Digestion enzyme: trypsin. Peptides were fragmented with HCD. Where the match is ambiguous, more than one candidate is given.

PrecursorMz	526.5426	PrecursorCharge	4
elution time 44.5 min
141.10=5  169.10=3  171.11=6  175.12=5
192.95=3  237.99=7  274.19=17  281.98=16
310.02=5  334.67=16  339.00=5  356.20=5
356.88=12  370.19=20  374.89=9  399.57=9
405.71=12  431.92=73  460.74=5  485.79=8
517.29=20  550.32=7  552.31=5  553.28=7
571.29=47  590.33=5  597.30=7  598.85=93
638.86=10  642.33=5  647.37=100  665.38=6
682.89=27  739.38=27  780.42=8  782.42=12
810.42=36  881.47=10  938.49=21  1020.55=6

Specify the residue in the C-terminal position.
Arginine, i.e. R.

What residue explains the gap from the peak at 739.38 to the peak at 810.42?
They sit 71.04 apart, and that matches alanine (A) (residue mass 71.04).

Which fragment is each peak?
175.12: y1 | 274.19: y2 | 485.79: y8++ | 550.32: y9++ | 598.85: y10++ | 399.57: y10+++ | 647.37: y11++ | 431.92: y11+++ | 682.89: y12++ | 571.29: b5 | 334.67: b6++ | 739.38: b7 | 370.19: b7++ | 810.42: b8 | 405.71: b8++ | 590.33: y10-NH3++ | 638.86: y11-NH3++ | 553.28: b5-H2O | 782.42: a8 | 141.10: int PA-CO | 169.10: int PA

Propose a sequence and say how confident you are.
1. GRELDPAAPPEGQLLREVR (very strong)
Probably mixed in: LGTDLEYLK/2 at m/z 526.29, with 171.11: b2 | 552.31: y4 | 780.42: y6 | 881.47: y7 | 938.49: y8